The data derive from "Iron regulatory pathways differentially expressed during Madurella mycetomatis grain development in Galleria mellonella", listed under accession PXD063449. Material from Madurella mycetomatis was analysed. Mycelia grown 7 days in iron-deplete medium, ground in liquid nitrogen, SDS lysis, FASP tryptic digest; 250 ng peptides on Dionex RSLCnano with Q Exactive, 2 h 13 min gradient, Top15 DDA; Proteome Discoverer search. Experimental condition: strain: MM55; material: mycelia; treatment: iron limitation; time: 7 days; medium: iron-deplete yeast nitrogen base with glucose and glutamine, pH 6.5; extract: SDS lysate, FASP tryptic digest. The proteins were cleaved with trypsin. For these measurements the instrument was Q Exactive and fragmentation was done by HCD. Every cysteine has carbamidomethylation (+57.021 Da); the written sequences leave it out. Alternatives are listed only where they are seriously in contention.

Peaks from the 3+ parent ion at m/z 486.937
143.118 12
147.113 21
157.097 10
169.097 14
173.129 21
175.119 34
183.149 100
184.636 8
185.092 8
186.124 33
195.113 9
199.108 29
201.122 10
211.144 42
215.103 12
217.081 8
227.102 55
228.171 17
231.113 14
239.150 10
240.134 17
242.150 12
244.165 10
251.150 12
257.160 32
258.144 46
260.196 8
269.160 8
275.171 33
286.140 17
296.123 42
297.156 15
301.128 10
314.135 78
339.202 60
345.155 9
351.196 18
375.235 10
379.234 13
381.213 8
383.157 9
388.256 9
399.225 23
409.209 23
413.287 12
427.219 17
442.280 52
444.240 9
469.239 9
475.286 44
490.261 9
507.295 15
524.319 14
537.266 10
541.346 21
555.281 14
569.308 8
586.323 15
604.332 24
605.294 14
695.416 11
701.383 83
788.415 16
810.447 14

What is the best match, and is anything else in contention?
GKPIQFSPESIQK
P(correct): 99%
Also possible: none found

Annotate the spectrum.
y6 = 701.38, int. SPE = 314.14, int. PIQ = 339.20, y2-NH3 = 258.14, y4 = 475.29, int. SPE-H2O = 296.12, b2 = 186.12, y2 = 275.17, y2-H2O = 257.16, y5 = 604.33, y1 = 147.11, y6 2+ = 351.20, int. PESI = 427.22, y7 = 788.42, y5-H2O = 586.32, b5-NH3 = 507.30, b2-NH3 = 169.10, b5 = 524.32, int. PESIQ = 555.28, b4-NH3 = 379.23, y3 = 388.26

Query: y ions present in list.
y1, y2, y3, y4, y5, y6 and y7.

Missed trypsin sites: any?
None present.

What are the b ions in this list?
b2 and b5.

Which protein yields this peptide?
Eukaryotic translation initiation factor 3 subunit C (NIP1, A0A175VTS1), residues 242 to 254.